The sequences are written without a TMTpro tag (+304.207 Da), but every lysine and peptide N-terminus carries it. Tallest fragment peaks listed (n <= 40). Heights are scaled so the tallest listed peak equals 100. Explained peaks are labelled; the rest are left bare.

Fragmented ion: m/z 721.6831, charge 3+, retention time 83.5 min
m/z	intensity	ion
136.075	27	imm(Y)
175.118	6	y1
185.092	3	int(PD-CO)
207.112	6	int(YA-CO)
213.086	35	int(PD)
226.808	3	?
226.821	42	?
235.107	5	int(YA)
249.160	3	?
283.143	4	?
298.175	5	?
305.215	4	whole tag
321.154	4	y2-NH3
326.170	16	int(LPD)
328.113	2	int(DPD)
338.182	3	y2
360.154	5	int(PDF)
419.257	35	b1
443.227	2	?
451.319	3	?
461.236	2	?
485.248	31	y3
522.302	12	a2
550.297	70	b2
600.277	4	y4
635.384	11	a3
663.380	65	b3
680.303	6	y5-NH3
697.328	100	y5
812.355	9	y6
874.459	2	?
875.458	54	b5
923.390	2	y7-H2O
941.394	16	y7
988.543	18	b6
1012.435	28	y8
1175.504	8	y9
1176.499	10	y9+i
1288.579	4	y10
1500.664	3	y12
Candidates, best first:
  NMLPDLYAEDPDFYR - almost certain, 99%
Modified residues: only the fixed ones
Chemical formula: C92[13C]7H144N20[15N]2O30S
Intensity explained: 90%
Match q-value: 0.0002
Neutral mass: 2162.027 Da

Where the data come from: Protease for the digest: trypsin. The mass spectrometer used for acquisition was Orbitrap Fusion Lumos.